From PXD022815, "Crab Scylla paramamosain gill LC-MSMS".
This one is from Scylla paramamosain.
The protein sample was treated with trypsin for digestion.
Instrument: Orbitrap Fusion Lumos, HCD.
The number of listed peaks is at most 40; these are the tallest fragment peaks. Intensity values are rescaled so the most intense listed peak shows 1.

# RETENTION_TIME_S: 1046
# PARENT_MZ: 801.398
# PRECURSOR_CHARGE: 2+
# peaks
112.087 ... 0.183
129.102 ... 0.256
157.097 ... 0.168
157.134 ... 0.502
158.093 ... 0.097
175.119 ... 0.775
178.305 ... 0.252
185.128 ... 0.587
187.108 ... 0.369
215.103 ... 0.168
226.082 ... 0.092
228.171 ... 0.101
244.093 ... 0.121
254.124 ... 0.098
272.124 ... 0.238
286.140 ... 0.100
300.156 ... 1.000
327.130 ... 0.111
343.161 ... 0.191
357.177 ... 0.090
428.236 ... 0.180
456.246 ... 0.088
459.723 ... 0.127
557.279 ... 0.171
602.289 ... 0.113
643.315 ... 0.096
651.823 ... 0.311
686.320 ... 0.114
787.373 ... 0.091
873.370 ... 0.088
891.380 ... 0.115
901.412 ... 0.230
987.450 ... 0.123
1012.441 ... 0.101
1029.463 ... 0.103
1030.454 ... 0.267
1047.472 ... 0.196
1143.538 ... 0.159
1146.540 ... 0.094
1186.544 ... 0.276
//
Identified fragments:
m/z 300.16: b3
m/z 175.12: y1
m/z 185.13: b2
m/z 157.13: a2
m/z 187.11: int. DV-CO
m/z 651.82: y11++
m/z 1186.54: y10-NH3
m/z 1030.45: y8-NH3
m/z 129.10: int. VG-CO
m/z 272.12: int. DVG
m/z 901.41: y7-NH3
m/z 1047.47: y8
m/z 343.16: int. VEN
m/z 112.09: imm(R-NH3)
m/z 428.24: y3-NH3
m/z 557.28: y4-NH3
m/z 157.10: int. VG
m/z 215.10: int. DV
m/z 459.72: y7++
m/z 244.09: int. EN
m/z 686.32: y5-NH3
m/z 602.29: y10++
m/z 1029.46: y8-H2O
m/z 286.14: int. ADV
m/z 158.09: y1-NH3
m/z 643.32: y11-NH3++
m/z 1146.54: y9
m/z 226.08: int. EN-H2O
m/z 787.37: y6-NH3
m/z 456.25: b5
Best match: LADVGVENTEENRR, confident, 99%
Modified residues: none; Calculated monoisotopic mass: 1600.7805 Da; Cleavages seen: 7 of 13